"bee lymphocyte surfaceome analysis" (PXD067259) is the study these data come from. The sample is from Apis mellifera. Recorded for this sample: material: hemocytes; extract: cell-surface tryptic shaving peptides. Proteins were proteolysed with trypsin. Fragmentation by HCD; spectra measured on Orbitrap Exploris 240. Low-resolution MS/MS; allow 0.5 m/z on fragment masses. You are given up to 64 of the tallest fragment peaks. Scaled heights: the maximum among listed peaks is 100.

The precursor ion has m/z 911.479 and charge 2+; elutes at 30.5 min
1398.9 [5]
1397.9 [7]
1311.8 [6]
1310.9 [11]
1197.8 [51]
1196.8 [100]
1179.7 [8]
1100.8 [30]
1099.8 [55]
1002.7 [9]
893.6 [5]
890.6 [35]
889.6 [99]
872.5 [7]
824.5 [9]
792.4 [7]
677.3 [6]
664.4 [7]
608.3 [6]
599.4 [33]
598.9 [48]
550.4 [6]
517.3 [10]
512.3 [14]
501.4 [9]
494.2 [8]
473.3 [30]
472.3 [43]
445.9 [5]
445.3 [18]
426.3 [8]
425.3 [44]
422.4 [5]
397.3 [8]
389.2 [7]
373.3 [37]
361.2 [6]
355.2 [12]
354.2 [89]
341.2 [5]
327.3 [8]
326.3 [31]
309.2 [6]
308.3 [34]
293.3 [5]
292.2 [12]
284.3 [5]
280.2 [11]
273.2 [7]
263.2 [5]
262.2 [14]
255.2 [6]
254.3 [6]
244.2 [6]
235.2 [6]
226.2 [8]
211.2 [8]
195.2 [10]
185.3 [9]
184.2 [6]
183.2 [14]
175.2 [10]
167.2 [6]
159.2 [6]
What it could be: {"(pyro)-QELASNPPLPGAYKPTR": "99%"}
Mods: cyclisation to pyroglutamate on the N-terminus
Molecular formula: C82H128N22O25
Backbone bonds with an ion: 11 of 16
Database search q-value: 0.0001
Protein: Staphylococcal nuclease domain-containing protein 1 (LOC552259, A0A7M7R8D2)
Organism: Apis mellifera
What each peak is:
y1: 175.2
y3: 373.3
y4: 501.4
y5: 664.4
y8: 889.6
y8++: 445.3
y9: 1002.7
y10: 1099.8
y10++: 550.4
y11: 1196.8
y11++: 598.9
y12: 1310.9
y13: 1397.9
b3: 354.2
b4: 425.3
b5: 512.3
b16++: 824.5
y8-NH3: 872.5
y11-NH3: 1179.7
b5-H2O: 494.2
b6-H2O: 608.3
a3: 326.3
a4: 397.3
b3 M+1: 355.2
b4 M+1: 426.3
y8 M+1: 890.6
y10 M+1: 1100.8
y11 M+1: 1197.8
y12 M+1: 1311.8
y13 M+1: 1398.9